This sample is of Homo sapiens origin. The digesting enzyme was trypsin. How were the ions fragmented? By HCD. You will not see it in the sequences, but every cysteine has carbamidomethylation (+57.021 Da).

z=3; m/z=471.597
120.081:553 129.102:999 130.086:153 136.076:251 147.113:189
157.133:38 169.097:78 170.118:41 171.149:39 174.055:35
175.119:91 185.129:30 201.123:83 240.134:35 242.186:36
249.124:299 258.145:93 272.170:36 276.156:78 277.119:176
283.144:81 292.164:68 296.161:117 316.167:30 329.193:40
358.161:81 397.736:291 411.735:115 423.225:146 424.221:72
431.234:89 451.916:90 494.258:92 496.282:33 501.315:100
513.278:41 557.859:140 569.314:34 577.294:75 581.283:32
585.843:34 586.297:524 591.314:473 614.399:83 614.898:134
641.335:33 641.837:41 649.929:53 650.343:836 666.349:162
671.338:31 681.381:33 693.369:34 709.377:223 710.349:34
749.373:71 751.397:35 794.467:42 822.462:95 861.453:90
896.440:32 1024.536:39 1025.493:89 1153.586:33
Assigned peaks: 147.113 -> y1 | 276.156 -> y2 | 423.225 -> y3 | 494.258 -> y4 | 591.314 -> y5 | 296.161 -> y5++ | 586.297 -> y9++ | 650.343 -> y10++ | 242.186 -> b2 | 822.462 -> b6 | 411.735 -> b6++ | 569.314 -> b9++ | 129.102 -> y1-H2O | 130.086 -> y1-NH3 | 258.145 -> y2-H2O | 1153.586 -> y9-H2O | 577.294 -> y9-H2O++ | 641.335 -> y10-H2O++ | 641.837 -> y10-NH3++ | 329.193 -> b5-H2O++ | 794.467 -> a6 | 169.097 -> int(PA) | 249.124 -> int(FE-CO) | 277.119 -> int(FE) | 316.167 -> int(FPA) | 581.283 -> int(NRYF) | 120.081 -> immonium F | 136.076 -> immonium Y
Plausible peptides:
1. IKNRYFPAFEK, probability 0.99
Formula: C68H101N17O16
Calculated monoisotopic mass: 1411.7612 Da
Explained intensity: 68%
Bond coverage: 7 of 10
Neutral mass: 1411.769 Da